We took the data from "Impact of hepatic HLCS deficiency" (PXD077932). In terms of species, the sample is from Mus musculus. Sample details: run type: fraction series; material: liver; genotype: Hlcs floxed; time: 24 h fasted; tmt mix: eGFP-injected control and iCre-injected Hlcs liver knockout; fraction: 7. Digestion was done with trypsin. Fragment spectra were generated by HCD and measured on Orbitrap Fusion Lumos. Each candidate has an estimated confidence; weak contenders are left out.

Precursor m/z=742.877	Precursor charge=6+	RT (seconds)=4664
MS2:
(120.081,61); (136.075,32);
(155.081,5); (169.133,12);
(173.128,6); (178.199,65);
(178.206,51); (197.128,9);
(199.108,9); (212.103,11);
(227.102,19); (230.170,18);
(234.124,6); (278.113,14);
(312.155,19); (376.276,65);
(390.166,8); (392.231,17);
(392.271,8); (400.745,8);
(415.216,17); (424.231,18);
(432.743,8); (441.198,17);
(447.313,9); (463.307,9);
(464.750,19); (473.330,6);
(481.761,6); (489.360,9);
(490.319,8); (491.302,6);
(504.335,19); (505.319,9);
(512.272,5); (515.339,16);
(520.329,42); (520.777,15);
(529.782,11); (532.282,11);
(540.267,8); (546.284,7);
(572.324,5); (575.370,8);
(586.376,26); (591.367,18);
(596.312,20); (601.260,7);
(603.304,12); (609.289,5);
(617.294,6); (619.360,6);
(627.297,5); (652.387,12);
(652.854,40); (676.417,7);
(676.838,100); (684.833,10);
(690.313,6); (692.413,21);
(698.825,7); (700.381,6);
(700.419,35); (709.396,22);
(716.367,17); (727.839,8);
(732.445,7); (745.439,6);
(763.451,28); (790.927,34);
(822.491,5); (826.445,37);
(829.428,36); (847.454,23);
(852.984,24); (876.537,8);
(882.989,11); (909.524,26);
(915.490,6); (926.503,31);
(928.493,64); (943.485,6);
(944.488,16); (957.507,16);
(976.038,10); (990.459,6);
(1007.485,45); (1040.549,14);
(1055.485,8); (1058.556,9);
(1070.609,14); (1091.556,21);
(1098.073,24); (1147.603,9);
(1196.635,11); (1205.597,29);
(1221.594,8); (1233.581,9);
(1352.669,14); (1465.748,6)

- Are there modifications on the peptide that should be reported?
  Yes. To report: a TMT 6/10/11-plex tag on the N-terminus, oxidation on M6, carbamidomethylation on C7 and a TMT 6/10/11-plex tag on K36.

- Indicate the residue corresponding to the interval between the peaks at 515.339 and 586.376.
  The step is 71.037; alanine (A) has residue mass 71.037 and matches it.

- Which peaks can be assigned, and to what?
  376.28 is y1, 491.30 is y2, 481.76 is y6 2+, 532.28 is y7 2+, 596.31 is y8 2+, 652.85 is y9 2+, 709.40 is y10 2+, 790.93 is y11 2+, 826.45 is y12 2+, 882.99 is y13 2+, 926.50 is y14 2+, 976.04 is y15 2+, 1098.07 is y17 2+, 1147.60 is y18 2+, 515.34 is b3, 586.38 is b4, 700.42 is b5, 847.45 is b6, 1007.49 is b7, 1233.58 is b9, 943.49 is b7-CH4SO, 990.46 is b7-NH3, 312.16 is int(PVD), 390.17 is int(PEY), 441.20 is int(PVDE), 540.27 is int(PVDEV), 627.30 is int(PVDEVS), 120.08 is F immonium, 136.08 is Y immonium, 230.17 is intact tag

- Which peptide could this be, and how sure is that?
  1. (tmt)-ATIANM(ox)C(cam)PEYGATAAFFPVDEVSIAYLLQTGREEDK(tmt): very strong, 99%